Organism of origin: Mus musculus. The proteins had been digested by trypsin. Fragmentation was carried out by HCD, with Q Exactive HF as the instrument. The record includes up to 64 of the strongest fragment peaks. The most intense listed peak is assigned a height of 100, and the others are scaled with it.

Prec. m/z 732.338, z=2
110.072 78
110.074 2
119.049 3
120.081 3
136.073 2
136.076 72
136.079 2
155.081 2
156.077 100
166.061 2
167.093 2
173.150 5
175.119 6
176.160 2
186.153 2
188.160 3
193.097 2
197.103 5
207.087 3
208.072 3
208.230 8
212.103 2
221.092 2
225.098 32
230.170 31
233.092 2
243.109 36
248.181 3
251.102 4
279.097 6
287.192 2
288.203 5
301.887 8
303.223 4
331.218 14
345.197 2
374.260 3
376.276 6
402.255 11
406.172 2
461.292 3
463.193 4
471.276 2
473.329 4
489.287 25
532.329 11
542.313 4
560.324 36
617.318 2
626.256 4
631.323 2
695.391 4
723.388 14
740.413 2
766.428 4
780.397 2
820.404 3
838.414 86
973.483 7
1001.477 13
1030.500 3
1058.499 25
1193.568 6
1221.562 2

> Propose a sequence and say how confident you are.
[TMT6plex]-TASAYDYGYSH, confident, 99%

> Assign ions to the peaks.
156.077 = y1 | 243.109 = y2 | 406.172 = y3 | 463.193 = y4 | 626.256 = y5 | 331.218 = b1 | 402.255 = b2 | 489.287 = b3 | 560.324 = b4 | 723.388 = b5 | 838.414 = b6 | 1001.477 = b7 | 1058.499 = b8 | 1221.562 = b9 | 225.098 = y2-18 | 471.276 = b3-18 | 542.313 = b4-18 | 820.404 = b6-18 | 303.223 = a1 | 374.260 = a2 | 461.292 = a3 | 532.329 = a4 | 695.391 = a5 | 973.483 = a7 | 1030.500 = a8 | 1193.568 = a9 | 193.097 = internal-YG-28 | 221.092 = internal-YG | 233.092 = internal-YS-18 | 251.102 = internal-YS | 279.097 = internal-YD | 110.072 = imm. H | 136.076 = imm. Y | 230.170 = whole tag

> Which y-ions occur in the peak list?
y1, y2, y3, y4 and y5.

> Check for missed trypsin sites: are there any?
It has none.